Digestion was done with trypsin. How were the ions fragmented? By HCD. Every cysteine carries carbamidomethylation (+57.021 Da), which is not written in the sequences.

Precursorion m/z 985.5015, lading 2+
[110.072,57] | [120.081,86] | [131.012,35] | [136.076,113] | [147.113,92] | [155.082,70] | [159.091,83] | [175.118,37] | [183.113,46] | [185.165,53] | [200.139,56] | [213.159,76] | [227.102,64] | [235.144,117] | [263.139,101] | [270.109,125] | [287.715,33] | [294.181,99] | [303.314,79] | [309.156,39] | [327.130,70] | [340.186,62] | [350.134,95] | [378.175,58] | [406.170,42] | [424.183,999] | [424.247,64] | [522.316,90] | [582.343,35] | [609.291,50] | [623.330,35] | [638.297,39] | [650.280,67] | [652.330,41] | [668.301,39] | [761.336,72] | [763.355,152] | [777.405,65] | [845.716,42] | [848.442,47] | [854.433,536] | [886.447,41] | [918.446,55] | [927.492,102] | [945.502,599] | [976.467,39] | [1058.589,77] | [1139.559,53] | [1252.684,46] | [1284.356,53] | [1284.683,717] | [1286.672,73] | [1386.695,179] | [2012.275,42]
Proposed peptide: YVPGPGDPELPPQLSEFK (prob. 0.99)
Modified residues: none; Theoretical neutral mass: 1968.9833 Da; Explained intensity: 67%; Bond coverage: 6 of 17; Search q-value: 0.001; Measured neutral mass: 1968.988 Da
Identified fragments:
* 424.183 = int. PGPGD
* 1284.683 = y11
* 945.502 = y8
* 854.433 = y16++
* 270.109 = int. PGD
* 235.144 = a2
* 136.076 = immonium Y
* 927.492 = y8-H2O
* 263.139 = b2
* 294.181 = y2
* 147.113 = y1
* 120.081 = immonium F
* 1058.589 = y9
* 155.082 = int. PG
* 327.130 = int. GPGD
* 227.102 = int. PE
* 340.186 = int. PEL
* 609.291 = int. PGDPEL
* 652.330 = int. PPQLSE
* 309.156 = int. PGPG
* 668.301 = b7-H2O